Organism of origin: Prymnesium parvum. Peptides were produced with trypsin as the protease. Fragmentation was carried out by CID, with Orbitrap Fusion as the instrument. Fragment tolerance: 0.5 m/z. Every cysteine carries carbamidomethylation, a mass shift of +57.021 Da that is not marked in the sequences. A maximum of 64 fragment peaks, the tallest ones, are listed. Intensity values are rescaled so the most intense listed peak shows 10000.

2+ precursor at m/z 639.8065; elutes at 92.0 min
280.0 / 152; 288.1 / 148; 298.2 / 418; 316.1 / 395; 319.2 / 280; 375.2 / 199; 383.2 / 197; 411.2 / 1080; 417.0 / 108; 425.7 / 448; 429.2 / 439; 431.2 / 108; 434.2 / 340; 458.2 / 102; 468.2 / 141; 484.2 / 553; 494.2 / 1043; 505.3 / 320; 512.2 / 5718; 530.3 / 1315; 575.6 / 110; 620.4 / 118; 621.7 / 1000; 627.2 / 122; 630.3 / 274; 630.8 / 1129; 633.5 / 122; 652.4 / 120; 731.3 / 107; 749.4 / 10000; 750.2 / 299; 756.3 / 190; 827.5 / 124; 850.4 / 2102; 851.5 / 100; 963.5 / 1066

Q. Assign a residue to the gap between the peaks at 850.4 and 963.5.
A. Subtraction gives 113.1, which matches the residue mass of leucine or isoleucine (L/I) (113.1).

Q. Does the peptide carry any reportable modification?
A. No, there is none to report.

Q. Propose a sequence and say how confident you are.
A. EWLTPFADGSR - 99%

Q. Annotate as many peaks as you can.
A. 298.2 b2-H2O+, 316.1 b2+, 319.2 y3+, 411.2 b3-H2O+, 425.7 y8++, 429.2 b3+, 434.2 y4+, 505.3 y5+, 512.2 b4-H2O+, 530.3 b4+, 630.8 p-H2O++, 749.4 y7+, 850.4 y8+, 851.5 y8+ 13C, 963.5 y9+

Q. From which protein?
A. Short-chain specific acyl-CoA dehydrogenase, mitochondrial (AB1Y20_011626, A0AB34IKB8), residues 137 to 147.

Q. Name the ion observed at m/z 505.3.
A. The peak at m/z 505.3 is y5+: the last 5 residues (ADGSR), charge 1+.

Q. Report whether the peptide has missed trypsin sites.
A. None.

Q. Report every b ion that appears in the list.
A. b2, b3 and b4.